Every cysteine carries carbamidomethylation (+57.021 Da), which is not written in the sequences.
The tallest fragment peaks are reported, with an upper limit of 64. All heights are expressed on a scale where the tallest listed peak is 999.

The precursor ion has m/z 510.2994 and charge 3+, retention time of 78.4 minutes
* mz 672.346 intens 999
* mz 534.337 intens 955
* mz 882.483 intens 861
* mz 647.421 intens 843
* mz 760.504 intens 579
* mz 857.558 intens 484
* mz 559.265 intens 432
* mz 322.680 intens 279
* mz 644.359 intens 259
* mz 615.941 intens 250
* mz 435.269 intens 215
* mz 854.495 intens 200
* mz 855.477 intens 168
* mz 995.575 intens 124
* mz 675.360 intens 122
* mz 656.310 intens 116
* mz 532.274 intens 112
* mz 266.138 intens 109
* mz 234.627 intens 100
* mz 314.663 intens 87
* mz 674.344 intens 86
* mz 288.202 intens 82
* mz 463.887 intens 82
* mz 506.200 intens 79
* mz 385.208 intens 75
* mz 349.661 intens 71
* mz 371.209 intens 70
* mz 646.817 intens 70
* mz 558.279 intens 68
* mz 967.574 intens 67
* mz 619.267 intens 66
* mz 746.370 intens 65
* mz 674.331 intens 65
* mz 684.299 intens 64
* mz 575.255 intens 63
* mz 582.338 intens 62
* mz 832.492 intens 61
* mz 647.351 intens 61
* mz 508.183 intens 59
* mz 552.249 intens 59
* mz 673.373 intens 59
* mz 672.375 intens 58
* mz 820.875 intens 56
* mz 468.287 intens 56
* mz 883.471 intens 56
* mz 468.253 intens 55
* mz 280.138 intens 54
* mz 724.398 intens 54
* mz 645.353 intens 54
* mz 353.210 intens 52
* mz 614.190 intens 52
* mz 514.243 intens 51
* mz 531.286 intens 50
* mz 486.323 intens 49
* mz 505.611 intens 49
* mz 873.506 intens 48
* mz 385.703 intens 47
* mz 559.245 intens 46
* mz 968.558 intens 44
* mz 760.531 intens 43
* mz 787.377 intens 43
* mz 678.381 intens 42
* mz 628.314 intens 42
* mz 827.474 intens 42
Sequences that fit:
  LRECLPLIVFLR: very strong, 99%
Modifications: only the fixed ones | Chemical formula: C71H121N19O16S | Mass error: -12.8 ppm | Backbone bonds with an ion: 7 of 11 | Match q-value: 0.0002 | Observed mass: 1527.876 Da
Assignments:
* mz 672.346 intens 999 = b5
* mz 534.337 intens 955 = y4
* mz 882.483 intens 861 = b7
* mz 647.421 intens 843 = y5
* mz 760.504 intens 579 = y6
* mz 857.558 intens 484 = y7
* mz 559.265 intens 432 = b4
* mz 322.680 intens 279 = unassigned
* mz 644.359 intens 259 = unassigned
* mz 615.941 intens 250 = unassigned
* mz 435.269 intens 215 = y3
* mz 854.495 intens 200 = unassigned
* mz 855.477 intens 168 = unassigned
* mz 995.575 intens 124 = b8
* mz 675.360 intens 122 = unassigned
* mz 656.310 intens 116 = unassigned
* mz 532.274 intens 112 = unassigned
* mz 266.138 intens 109 = unassigned
* mz 234.627 intens 100 = unassigned
* mz 314.663 intens 87 = unassigned
* mz 674.344 intens 86 = unassigned
* mz 288.202 intens 82 = y2
* mz 463.887 intens 82 = unassigned
* mz 506.200 intens 79 = unassigned
* mz 385.208 intens 75 = b6^2
* mz 349.661 intens 71 = unassigned
* mz 371.209 intens 70 = unassigned
* mz 646.817 intens 70 = unassigned
* mz 558.279 intens 68 = unassigned
* mz 967.574 intens 67 = a8
* mz 619.267 intens 66 = unassigned
* mz 746.370 intens 65 = unassigned
* mz 674.331 intens 65 = unassigned
* mz 684.299 intens 64 = unassigned
* mz 575.255 intens 63 = unassigned
* mz 582.338 intens 62 = unassigned
* mz 832.492 intens 61 = unassigned
* mz 647.351 intens 61 = unassigned
* mz 508.183 intens 59 = unassigned
* mz 552.249 intens 59 = unassigned
* mz 673.373 intens 59 = unassigned
* mz 672.375 intens 58 = unassigned
* mz 820.875 intens 56 = unassigned
* mz 468.287 intens 56 = unassigned
* mz 883.471 intens 56 = unassigned
* mz 468.253 intens 55 = unassigned
* mz 280.138 intens 54 = b4^2
* mz 724.398 intens 54 = unassigned
* mz 645.353 intens 54 = unassigned
* mz 353.210 intens 52 = unassigned
* mz 614.190 intens 52 = unassigned
* mz 514.243 intens 51 = unassigned
* mz 531.286 intens 50 = unassigned
* mz 486.323 intens 49 = unassigned
* mz 505.611 intens 49 = unassigned
* mz 873.506 intens 48 = unassigned
* mz 385.703 intens 47 = unassigned
* mz 559.245 intens 46 = unassigned
* mz 968.558 intens 44 = unassigned
* mz 760.531 intens 43 = unassigned
* mz 787.377 intens 43 = unassigned
* mz 678.381 intens 42 = unassigned
* mz 628.314 intens 42 = unassigned
* mz 827.474 intens 42 = unassigned

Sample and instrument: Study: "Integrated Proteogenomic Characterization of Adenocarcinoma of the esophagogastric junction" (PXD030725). Species: Homo sapiens. Conditions of this sample: material: esophagogastric junction tissue. The peptides result from digestion with trypsin. Instrument used: autoflex.